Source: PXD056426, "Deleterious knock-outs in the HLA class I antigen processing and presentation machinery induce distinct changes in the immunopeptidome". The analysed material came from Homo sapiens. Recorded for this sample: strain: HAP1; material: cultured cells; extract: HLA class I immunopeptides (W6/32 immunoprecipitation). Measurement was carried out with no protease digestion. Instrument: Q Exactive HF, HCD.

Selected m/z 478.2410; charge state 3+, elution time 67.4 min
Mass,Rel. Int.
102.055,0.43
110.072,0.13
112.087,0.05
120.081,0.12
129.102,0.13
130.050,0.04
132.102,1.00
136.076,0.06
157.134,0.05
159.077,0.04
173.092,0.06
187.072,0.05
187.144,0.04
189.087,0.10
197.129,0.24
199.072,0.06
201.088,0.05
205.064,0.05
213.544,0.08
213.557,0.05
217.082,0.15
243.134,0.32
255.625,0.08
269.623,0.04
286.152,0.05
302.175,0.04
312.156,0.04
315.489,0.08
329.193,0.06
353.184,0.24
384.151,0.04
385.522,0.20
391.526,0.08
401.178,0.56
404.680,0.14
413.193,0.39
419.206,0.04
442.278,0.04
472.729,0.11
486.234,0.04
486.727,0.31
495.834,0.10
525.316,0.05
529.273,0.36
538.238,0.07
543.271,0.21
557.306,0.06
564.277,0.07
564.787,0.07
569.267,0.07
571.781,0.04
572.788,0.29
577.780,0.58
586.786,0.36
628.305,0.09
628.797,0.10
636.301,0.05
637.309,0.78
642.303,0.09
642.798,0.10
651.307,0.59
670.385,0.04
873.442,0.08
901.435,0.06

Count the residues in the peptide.
The peptide is 11 residues long.

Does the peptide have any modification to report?
No, there is none to report.

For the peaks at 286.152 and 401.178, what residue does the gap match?
The peaks are 115.026 apart, matching aspartate (D) with residue mass 115.027.

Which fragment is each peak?
  132.102 y(1) +L
  286.152 b(2) +RE
  401.178 b(3) +D
  538.238 b(4) +H
  269.623 b(4) 2+
  413.193 b(6) 2+ +MR
  486.727 b(7) 2+ +F
  543.271 b(8) 2+ +I
  586.786 b(9) 2+ +S
  651.307 b(10) 2+ +E
  243.134 y(2)-H2O
  384.151 b(3)-NH3
  404.680 b(6)-NH3 2+
  577.780 b(9)-H2O 2+
  642.303 b(10)-H2O 2+
  642.798 b(10)-NH3 2+
  189.087 internal SE-CO
  199.072 internal SE-H2O
  217.082 internal SE
  102.055 imm. E
  110.072 imm. H
  112.087 imm. R-NH3
  120.081 imm. F

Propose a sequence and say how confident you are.
REDHMRFISEL
How sure: high

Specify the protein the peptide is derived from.
Cytoplasmic FMR1-interacting protein 1 (CYFIP1, Q7L576), residues 353 to 363.

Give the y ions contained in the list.
y1.

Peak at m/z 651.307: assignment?
Ion b(10) 2+ is the peak at m/z 651.307: the first 10 residues (REDHMRFISE), charge 2+.